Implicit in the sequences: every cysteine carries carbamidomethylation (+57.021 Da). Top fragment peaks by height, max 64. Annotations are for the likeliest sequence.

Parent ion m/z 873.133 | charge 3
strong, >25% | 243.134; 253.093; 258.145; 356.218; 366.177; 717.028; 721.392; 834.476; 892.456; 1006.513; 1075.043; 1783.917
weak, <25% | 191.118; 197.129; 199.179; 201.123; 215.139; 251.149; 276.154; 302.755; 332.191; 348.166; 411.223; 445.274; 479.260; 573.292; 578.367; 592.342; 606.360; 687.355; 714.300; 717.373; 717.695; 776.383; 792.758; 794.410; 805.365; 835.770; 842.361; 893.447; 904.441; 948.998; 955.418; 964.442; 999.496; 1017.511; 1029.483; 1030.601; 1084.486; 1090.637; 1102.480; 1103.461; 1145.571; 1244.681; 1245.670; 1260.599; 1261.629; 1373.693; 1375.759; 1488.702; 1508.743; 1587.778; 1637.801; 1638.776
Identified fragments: 197.13 (internal PV) | 215.14 (a2) | 243.13 (b2) | 251.15 (internal IH) | 253.09 (internal HD) | 258.15 (y2-H2O) | 276.15 (y2) | 356.22 (b3) | 366.18 (internal IHD) | 411.22 (internal PVVD) | 479.26 (internal IIHD) | 573.29 (y9^2+) | 578.37 (a5) | 606.36 (b5) | 687.36 (y11^2+) | 721.39 (b6) | 794.41 (y13^2+) | 805.37 (y6) | 834.48 (b7) | 892.46 (y15^2+) | 904.44 (y7) | 949.00 (y16^2+) | 999.50 (y8-H2O) | 1006.51 (y17^2+) | 1017.51 (y8) | 1030.60 (b9) | 1075.04 (y18^2+) | 1145.57 (y9) | 1244.68 (b11) | 1260.60 (y10) | 1373.69 (y11) | 1488.70 (y12) | 1587.78 (y13) | 1783.92 (y15)
ID: IEIIHDIPVVDIDQLVRDEEEK
How sure: firm
Not ruled out: none
Modified residues: none; Elemental formula: C115H189N29O40; Theoretical neutral mass: 2616.3647 Da; Intensity explained: 74%; Backbone bonds with an ion: 15 of 21; Protein: Uncharacterized protein, isoform G (CG6239, M9NE59); Taxon: Drosophila melanogaster; Measured neutral mass: 2616.377 Da

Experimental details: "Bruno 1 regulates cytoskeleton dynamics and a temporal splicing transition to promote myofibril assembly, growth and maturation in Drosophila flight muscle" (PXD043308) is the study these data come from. The material is from Drosophila melanogaster. Sample conditions: material: flight muscle. The proteins were cleaved with trypsin. How were the spectra acquired? On Q Exactive HF, using HCD.